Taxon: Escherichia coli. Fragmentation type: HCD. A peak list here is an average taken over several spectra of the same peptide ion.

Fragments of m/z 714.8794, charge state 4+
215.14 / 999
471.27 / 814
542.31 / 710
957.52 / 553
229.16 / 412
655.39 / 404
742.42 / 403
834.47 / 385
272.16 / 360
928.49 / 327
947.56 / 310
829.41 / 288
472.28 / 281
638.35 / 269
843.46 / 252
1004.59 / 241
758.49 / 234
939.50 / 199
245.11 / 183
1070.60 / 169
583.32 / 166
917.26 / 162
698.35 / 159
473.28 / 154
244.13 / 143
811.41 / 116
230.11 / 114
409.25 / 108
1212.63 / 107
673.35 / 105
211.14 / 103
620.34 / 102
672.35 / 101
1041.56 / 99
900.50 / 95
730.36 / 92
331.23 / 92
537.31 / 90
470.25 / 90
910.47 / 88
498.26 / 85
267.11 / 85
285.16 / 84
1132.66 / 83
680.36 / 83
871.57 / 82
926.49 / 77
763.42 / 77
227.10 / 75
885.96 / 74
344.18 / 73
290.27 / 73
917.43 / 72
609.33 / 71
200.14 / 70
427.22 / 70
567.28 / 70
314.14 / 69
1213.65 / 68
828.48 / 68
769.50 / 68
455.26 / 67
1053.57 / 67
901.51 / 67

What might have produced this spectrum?
APTDLSLMVLGNM[+15.9949]VTNLINTSIAPAQR (very strong)

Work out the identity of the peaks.
int SIA at 272.16; int LGN at 285.16; int PTD at 314.14; int PTDL at 427.22; int NLIN at 455.26; y9-H2O++ at 470.25; y4 at 471.27; b5 at 498.26; y5 at 542.31; b6-H2O at 567.28; y6-NH3 at 638.35; y6 at 655.39; b7-H2O at 680.36; y7 at 742.42; b8-H2O at 811.41; b8 at 829.41; y8 at 843.46; a9 at 900.50; a9 13C at 901.51; b9-H2O at 910.47; b9 at 928.49; y9-H2O at 939.50; y9 at 957.52; b10 at 1041.56; y10-NH3 at 1053.57; y10 at 1070.60; b12 at 1212.63; b12 13C at 1213.65

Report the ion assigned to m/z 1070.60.
The ion y10 accounts for m/z 1070.60: the last 10 residues (INTSIAPAQR), charge 1+.

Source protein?
UPF0352 protein YejL (yejL, P0AD24), residues 28 to 54.

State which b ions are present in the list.
b5, b8, b9, b10 and b12.

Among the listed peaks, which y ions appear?
y4, y5, y6, y7, y8, y9 and y10.